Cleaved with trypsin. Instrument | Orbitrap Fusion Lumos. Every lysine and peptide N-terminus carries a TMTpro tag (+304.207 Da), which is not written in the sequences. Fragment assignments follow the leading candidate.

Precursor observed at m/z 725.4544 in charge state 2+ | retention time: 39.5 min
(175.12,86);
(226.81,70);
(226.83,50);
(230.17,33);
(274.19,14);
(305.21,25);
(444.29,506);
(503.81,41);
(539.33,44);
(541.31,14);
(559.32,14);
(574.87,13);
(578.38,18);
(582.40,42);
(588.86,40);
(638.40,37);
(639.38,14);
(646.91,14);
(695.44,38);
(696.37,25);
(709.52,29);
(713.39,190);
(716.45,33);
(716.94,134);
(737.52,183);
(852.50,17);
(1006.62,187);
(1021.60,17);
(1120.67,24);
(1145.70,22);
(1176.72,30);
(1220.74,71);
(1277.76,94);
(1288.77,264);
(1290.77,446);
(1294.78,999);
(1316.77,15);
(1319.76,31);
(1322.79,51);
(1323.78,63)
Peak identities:
175.12	y1 +R
274.19	y2 +V
444.29	y4 +AV
559.32	y5 +D
713.39	y7 +PG
737.52	b1 +K
1006.62	b4 +PGD
503.81	b4++
539.33	b5++ +A
1176.72	b6 +V
588.86	b6++
638.40	b7++ +V
541.31	y5-H2O
696.37	y7-NH3
709.52	a1
716.45	parent-H2O++
716.94	parent-NH3++
305.21	cleaved tag
Candidate: KPGDAVVR
Probability: 0.99
Next best: none
Mods: only the fixed ones | Chemical formula: C52[13C]14H114N14[15N]4O17 | Calculated monoisotopic mass: 1448.8960 Da | Bonds covered: 6 of 7 | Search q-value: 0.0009 | Observed mass: 1448.894 Da